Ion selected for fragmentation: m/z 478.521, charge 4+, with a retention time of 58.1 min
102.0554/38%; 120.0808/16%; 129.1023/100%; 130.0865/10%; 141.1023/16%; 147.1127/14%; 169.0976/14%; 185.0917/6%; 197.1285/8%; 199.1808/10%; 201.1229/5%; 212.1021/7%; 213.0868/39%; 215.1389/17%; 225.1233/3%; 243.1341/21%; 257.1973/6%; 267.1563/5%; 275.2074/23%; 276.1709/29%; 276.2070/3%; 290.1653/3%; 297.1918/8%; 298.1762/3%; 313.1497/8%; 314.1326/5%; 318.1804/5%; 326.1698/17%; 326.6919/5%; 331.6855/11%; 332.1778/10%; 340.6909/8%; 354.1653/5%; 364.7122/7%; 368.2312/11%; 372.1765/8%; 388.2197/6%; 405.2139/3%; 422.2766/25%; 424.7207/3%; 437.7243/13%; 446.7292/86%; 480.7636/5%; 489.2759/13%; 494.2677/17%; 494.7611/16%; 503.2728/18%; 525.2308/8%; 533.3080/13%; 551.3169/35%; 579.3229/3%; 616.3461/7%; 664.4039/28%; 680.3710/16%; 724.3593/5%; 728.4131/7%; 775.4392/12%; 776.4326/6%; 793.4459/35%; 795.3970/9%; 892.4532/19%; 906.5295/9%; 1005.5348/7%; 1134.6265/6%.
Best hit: PAKAPNTPDILEIEFKK (99%)
Modifications: none
Chemical formula: C88H143N21O26
Bond coverage: 14 of 16
Source protein: Argininosuccinate synthase (ASS1, P00966)
Residues: 213-229
Species: Homo sapiens
Fragment matches: y_1-H2O (129.10) | b_9++ (446.73) | int(PD) (213.09) | imm. E (102.06) | y_4 (551.32) | y_6 (793.45) | int(FK) (276.17) | y_5 (664.40) | y_3 (422.28) | y_2 (275.21) | int(LE) (243.13) | b_9 (892.45) | b_10++ (503.27) | int(LE-CO) (215.14) | int(PDI) (326.17) | b_10-H2O++ (494.27) | a_2 (141.10) | b_7 (680.37) | imm. F (120.08) | b_10-NH3++ (494.76) | y_1 (147.11) | b_2 (169.10) | b_9-H2O++ (437.72) | y_4-H2O (533.31) | y_6-H2O (775.44) | b_7-H2O++ (331.69) | b_4 (368.23) | b_7-NH3++ (332.18) | y_1-NH3 (130.09) | y_7 (906.53) | b_7++ (340.69) | int(PNT) (313.15) | int(EIE) (372.18) | b_3 (297.19) | int(PNTPD) (525.23) | b_10 (1005.53) | int(PN) (212.10) | y_10++ (616.35) | y_2-H2O (257.20) | y_6-H2O++ (388.22) | int(PD-CO) (185.09) | y_9 (1134.63) | y_4-H2O++ (267.16) | int(EIE-H2O) (354.17) | int(TPD) (314.13) | int(EFK) (405.21) | int(LE-H2O) (225.12) | b_6++ (290.17) | b_6 (579.32)

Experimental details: Source species: Homo sapiens. Recorded for this sample: material: liver tissue; method: LC-MS/MS, Q Exactive HF. Ions fragmented via HCD.